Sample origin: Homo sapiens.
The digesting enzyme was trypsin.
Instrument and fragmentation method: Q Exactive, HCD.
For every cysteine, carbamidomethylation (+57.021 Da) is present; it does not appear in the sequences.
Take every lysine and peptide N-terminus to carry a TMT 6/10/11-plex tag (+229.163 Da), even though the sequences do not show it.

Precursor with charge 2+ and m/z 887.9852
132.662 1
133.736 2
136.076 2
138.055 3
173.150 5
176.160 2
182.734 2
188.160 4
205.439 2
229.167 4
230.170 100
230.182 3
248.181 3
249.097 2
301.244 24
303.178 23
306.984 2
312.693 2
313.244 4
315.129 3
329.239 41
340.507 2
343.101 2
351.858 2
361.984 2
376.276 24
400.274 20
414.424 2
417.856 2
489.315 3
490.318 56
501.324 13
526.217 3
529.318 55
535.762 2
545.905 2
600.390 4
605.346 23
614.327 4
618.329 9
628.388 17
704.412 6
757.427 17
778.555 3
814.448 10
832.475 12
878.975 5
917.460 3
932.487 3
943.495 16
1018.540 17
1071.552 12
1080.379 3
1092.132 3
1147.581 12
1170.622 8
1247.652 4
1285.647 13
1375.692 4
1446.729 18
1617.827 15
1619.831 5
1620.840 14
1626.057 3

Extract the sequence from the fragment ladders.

Precursor m/z 887.9852 at 2+ works out to 1773.956 Da neutral mass.

For the y series, read from the C-terminus and start from water plus a proton (19.018):
y1 376.276: +357.258 = K(+229.16)
y2 490.318: +114.042 = N
y3 605.346: +115.028 = D
y4 704.412: +99.066 = V
y5 832.475: +128.063 = Q
y? 1018.540: +186.065 = possibly W, or A + D, or E + G (order not shown)
y? 1147.581: +129.041 = E
y? 1375.692: +228.111 = possibly D + L/I, or E + V, or M + P (order not shown)
y? 1446.729: +71.037 = A
From the last y ion to the whole peptide (MH+): 328.23 = V with the terminal +229.16

b ladder from the N-terminus, baseline proton = 1.007:
b1 329.239: +328.232 = V with the terminal +229.16
b2 400.274: +71.035 = A
b3 529.318: +129.044 = E
b4 628.388: +99.070 = V
b5 757.427: +129.039 = E
b6 814.448: +57.021 = G
b7 943.495: +129.047 = E
b8 1071.552: +128.057 = Q
b9 1170.622: +99.070 = V
b10 1285.647: +115.025 = D
End of the b ladder to MH+ - H2O: 471.31 = possibly K(+229.16) + N (order not shown)

The peptide that matches is VAEVEGEQVDNK, with a calculated mass of 1773.951 Da.

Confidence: 99%
Assignments: y1 376.276, y2 490.318, y3 605.346, y4 704.412, y5 832.475, y7 1018.540, y8 1147.581, y10 1375.692, y11 1446.729, b1 329.239, b2 400.274, b3 529.318, b4 628.388, b5 757.427, b6 814.448, b7 943.495, b8 1071.552, b9 1170.622, b10 1285.647, a1 301.244, a3 501.324, a4 600.390, precursor-H2O^2 878.975, int(GEQ) 315.129, whole tag 230.170